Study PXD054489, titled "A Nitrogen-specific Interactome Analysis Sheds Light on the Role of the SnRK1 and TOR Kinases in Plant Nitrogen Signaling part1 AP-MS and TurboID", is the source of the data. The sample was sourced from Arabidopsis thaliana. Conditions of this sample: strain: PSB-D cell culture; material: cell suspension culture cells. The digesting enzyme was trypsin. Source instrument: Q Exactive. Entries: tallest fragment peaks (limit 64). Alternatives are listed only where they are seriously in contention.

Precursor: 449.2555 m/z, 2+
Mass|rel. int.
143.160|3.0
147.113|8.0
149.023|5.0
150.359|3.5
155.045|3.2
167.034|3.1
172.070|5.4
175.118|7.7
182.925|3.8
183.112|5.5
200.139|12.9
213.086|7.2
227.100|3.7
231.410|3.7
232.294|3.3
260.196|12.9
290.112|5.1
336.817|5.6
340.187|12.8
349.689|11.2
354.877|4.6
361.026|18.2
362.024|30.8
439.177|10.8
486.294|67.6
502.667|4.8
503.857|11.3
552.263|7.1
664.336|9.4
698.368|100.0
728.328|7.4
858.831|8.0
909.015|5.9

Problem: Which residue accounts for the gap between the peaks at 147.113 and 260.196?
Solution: The residue mass of leucine or isoleucine (L/I) is 113.084, which matches the gap of 113.083.

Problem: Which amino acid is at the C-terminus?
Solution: K, that is, lysine.

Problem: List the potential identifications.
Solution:
  AKPDPELK	very likely, 95%

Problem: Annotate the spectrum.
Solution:
y1: 147.11
b2-NH3: 183.11
b2: 200.14
PD internal: 213.09
PE internal: 227.10
y2: 260.20
PEL internal: 340.19
y6^2: 349.69
y4: 486.29
PDPEL internal: 552.26
y6: 698.37

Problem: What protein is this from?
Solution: Peroxisomal fatty acid beta-oxidation multifunctional protein MFP2 (MFP2, Q9ZPI5), residues 594 to 601 (shared; other genes: 2).

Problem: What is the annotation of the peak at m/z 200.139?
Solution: The ion b2 gives the peak at m/z 200.139; it corresponds to the first 2 residues (AK), charge 1+.

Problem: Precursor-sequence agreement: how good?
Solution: -0.3 ppm, based on a calculated m/z of 449.2556.

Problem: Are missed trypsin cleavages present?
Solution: No.